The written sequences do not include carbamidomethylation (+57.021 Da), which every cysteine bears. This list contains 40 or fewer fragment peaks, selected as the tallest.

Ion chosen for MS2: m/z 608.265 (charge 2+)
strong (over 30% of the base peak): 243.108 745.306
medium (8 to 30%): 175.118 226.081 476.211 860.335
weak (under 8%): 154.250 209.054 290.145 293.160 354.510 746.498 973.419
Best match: NQIDPGDGEDR - firm, 99%
Modifications: none | Calculated monoisotopic mass: 1214.5164 Da | Intensity explained: 92% | Residues whose order the peaks leave open: N1-Q2, P5-D7, G8-E9
Fragment matches: 175.118 y1 | 226.081 b2-17 | 243.108 b2 | 290.145 y2 | 476.211 y4 | 745.306 y7 | 860.335 y8 | 973.419 y9

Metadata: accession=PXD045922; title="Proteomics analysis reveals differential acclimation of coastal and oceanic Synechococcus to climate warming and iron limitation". Recorded for this sample: organism: Synechococcus sp; material: cells; medium: Aquil synthetic seawater. The proteins had been digested by trypsin. Measurements were performed with Q Exactive as the instrument.